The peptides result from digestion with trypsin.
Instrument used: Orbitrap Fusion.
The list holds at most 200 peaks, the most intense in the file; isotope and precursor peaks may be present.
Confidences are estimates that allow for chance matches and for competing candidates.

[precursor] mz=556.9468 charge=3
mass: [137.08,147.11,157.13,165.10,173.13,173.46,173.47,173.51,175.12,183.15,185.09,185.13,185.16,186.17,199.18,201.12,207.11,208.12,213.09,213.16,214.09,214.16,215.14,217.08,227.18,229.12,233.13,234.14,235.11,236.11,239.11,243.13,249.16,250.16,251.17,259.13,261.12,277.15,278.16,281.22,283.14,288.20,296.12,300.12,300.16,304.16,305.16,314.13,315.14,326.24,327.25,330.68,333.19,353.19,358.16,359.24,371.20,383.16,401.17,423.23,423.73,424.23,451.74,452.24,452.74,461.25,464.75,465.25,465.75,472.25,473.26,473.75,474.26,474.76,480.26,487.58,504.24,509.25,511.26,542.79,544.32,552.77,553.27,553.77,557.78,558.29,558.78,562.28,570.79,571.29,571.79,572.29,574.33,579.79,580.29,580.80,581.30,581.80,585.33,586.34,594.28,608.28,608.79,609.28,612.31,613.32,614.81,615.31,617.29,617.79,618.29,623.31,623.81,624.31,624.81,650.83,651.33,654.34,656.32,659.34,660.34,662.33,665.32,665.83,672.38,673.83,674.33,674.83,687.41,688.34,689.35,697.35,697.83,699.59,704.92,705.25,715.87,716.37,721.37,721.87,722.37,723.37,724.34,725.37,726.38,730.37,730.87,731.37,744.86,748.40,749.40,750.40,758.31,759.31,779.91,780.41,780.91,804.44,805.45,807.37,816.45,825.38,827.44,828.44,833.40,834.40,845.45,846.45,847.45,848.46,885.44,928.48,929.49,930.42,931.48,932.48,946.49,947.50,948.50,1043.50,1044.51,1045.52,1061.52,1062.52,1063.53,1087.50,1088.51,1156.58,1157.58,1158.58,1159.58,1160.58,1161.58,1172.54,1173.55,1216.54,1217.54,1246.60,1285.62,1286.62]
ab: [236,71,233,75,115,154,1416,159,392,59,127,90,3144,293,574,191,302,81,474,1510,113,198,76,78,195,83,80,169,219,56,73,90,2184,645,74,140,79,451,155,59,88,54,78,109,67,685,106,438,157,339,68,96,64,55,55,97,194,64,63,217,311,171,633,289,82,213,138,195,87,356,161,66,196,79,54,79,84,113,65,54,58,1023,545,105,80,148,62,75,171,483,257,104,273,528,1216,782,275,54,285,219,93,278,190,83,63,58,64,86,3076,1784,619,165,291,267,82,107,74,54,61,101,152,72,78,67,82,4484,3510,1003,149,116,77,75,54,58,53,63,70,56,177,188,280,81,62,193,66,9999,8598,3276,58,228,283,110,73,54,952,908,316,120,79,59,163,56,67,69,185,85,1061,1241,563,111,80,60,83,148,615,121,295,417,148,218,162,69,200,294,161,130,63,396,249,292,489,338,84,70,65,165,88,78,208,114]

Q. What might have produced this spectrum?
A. YIFSPDTPYITHSK
Assignment confidence: 0.99

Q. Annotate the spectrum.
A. 147.11 y1, 234.14 y2, 249.16 a2, 250.16 a2 13C, 251.17 a2 13C2, 277.15 b2, 278.16 b2 13C, 353.19 y3-H2O, 371.20 y3, 423.23 y7++, 464.75 y8-H2O++, 472.25 y4, 473.75 y8++, 511.26 b4, 570.79 y10-H2O++, 579.79 y10++, 585.33 y5, 586.34 y5 13C, 623.31 y11++, 688.34 y12-NH3++, 748.40 y6, 827.44 y7-H2O, 828.44 y7-H2O 13C, 845.45 y7, 928.48 y8-H2O, 946.49 y8, 1061.52 y9, 1158.58 y10

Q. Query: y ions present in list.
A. y1, y2, y3, y4, y5, y6, y7, y8, y9, y10 and y11.